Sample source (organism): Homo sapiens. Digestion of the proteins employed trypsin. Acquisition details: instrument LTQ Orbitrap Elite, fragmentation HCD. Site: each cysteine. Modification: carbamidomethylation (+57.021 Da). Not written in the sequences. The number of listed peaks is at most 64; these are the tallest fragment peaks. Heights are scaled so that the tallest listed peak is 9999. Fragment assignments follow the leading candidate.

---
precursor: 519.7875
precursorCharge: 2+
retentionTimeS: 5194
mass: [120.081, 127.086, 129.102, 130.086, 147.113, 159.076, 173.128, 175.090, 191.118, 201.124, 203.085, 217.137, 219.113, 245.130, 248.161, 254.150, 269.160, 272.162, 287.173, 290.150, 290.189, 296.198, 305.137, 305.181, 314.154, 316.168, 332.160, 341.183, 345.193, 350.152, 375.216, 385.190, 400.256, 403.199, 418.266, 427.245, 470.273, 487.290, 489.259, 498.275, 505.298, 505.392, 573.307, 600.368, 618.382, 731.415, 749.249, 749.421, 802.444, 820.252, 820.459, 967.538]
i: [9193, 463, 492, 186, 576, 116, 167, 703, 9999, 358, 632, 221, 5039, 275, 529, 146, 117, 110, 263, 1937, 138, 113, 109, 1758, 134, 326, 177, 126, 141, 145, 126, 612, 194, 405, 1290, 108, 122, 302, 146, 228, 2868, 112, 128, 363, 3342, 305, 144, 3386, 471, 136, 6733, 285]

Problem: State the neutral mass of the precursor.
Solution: 1037.560 Da, the result of (m/z minus 1.00728) times 2.

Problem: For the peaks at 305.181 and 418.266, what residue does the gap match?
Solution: With a residue mass of 113.084, leucine or isoleucine (L/I) matches the gap of 113.085.

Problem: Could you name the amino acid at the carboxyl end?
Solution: Lysine, written K.

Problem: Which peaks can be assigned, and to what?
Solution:
mz,ion
147.11,y1
248.16,y2
305.18,y3
418.27,y4
505.30,y5
618.38,y6
749.42,y7
375.22,y7²⁺
820.46,y8
219.11,b2
290.15,b3
129.10,y1-H2O
130.09,y1-NH3
287.17,y3-H2O
400.26,y4-H2O
487.29,y5-H2O
600.37,y6-H2O
731.42,y7-H2O
802.44,y8-H2O
191.12,a2
159.08,internal GT
173.13,internal LS-CO
175.09,internal AM-CO
201.12,internal LS
203.09,internal AM
217.14,internal ML-CO
245.13,internal ML
254.15,internal LGT-H2O
272.16,internal LGT
316.17,internal AML
350.15,internal FAM
403.20,internal AMLS
120.08,Imm-F

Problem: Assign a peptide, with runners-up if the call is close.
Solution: {"AFAMLSLGTK": "99%"}